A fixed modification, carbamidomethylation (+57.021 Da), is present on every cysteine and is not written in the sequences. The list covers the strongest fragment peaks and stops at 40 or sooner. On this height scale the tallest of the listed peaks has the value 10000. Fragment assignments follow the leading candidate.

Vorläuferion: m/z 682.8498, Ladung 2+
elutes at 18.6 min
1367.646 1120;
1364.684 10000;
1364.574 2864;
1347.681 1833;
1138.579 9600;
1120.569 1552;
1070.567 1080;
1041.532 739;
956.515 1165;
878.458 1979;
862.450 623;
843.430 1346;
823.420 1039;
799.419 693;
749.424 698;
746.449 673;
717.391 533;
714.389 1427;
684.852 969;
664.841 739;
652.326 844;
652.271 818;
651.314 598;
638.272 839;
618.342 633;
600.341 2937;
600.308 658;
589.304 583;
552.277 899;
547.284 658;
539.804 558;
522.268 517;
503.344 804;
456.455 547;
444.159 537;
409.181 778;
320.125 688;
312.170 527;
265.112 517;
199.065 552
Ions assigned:
y5	600.341
y6 +N	714.389
y7 +E	843.430
y8 +L	956.515
y9 +N	1070.567
b3 +FFN	409.181
b4 +L	522.268
b5 +E	651.314
y10-H2O²⁺	600.308
precursor	1364.684
Best match: FFNLENPQSLR (0.99)
Molecular formula: C62H93N17O18
Theoretical neutral mass: 1363.6884 Da
Bonds covered: 5 of 10
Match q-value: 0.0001
Source protein: SWI5-dependent HO expression protein 4 (SHE4, P51534)
Location: 655-665
Protein's organism: Saccharomyces cerevisiae
Precursor neutral mass: 1363.685 Da

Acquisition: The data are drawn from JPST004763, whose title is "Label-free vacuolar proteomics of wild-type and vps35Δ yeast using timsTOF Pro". Sample source (organism): Saccharomyces cerevisiae. Recorded for this sample: strain: BY4741; material: isolated vacuoles; genotype: vps35 deletion; time: stationary phase. The peptides result from digestion with trypsin. The measurements were made on timsTOF Pro.